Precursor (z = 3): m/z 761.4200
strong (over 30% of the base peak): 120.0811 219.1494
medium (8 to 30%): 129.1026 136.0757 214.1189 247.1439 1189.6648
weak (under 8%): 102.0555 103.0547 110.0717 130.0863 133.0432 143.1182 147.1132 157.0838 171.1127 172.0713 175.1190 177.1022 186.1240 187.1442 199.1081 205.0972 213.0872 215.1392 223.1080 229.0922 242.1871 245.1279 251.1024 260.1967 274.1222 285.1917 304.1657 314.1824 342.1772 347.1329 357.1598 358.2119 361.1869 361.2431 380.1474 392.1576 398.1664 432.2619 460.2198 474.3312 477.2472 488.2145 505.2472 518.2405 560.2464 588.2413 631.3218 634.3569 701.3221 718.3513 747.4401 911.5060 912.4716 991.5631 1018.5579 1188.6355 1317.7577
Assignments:
m/z 120.0811: immonium F
m/z 129.1026: y1-H2O+
m/z 130.0863: y1-NH3+
m/z 133.0432: immonium C(cam)
m/z 136.0757: immonium Y
m/z 147.1132: y1+
m/z 171.1127: internal PT-CO
m/z 172.0713: internal GN
m/z 187.1442: internal LT-CO
m/z 199.1081: internal PT
m/z 214.1189: internal VGG
m/z 215.1392: internal LT
m/z 219.1494: a2+
m/z 229.0922: internal GGN
m/z 242.1871: y2-H2O+
m/z 245.1279: internal PF
m/z 247.1439: b2+
m/z 260.1967: y2+
m/z 274.1222: internal LC(cam)
m/z 304.1657: b3+
m/z 342.1772: internal GGNI
m/z 358.2119: internal PFL
m/z 361.1869: b4+
m/z 361.2431: y3+
m/z 392.1576: internal YGGN
m/z 474.3312: y4+
m/z 518.2405: internal PFLC(cam)
m/z 634.3569: y5+
m/z 747.4401: y6+
m/z 911.5060: y16++
m/z 991.5631: y8+
m/z 1189.6648: y10+
m/z 1317.7577: y11+
Candidates, best first:
  FVGGVYGGNIKPTPFLC(cam)LTLK isolated at M+1	strong
Elemental formula: C108H169N25O27S; Monoisotopic mass: 2280.2340 Da; Organism: Homo sapiens

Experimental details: The sample was obtained from Homo sapiens. Recorded for this sample: material: peripheral blood mononuclear cells; treatment: inflammatory stimulation; extract: nuclear proteins; method: Q Exactive LC-MS/MS. Enzymatic digestion was performed using trypsin. Fragmented by HCD.